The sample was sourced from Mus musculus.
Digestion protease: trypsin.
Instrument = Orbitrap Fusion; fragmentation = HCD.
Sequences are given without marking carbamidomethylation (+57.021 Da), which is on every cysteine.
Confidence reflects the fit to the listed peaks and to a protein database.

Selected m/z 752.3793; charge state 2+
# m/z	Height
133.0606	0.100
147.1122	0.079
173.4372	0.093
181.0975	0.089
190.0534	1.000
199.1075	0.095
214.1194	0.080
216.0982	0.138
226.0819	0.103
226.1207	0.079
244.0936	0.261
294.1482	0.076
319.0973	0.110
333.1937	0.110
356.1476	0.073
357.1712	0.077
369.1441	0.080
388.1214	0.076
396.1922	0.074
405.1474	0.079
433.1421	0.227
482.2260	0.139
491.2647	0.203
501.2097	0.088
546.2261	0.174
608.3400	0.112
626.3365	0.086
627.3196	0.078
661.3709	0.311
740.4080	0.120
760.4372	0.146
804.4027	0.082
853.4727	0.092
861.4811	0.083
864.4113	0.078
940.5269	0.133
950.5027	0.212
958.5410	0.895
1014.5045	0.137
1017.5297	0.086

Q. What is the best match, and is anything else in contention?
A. (ac)-M(ox)ENIPTVGLGTWK
Probability: 99%
Other contenders: none

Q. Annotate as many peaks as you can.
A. y1 147.1122, int PT-H2O 181.0975, b1 190.0534, int PT 199.1075, int EN-CO 216.0982, int EN-H2O 226.0819, int EN 244.0936, b2 319.0973, y2 333.1937, b3-CH4SO 369.1441, a3 405.1474, b3 433.1421, b4-CH4SO 482.2260, y4 491.2647, b4 546.2261, y6 661.3709, y7 760.4372, y8 861.4811, y9-H2O 940.5269, y9 958.5410

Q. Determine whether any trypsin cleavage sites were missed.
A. No.

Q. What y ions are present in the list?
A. y1, y2, y4, y6, y7, y8 and y9.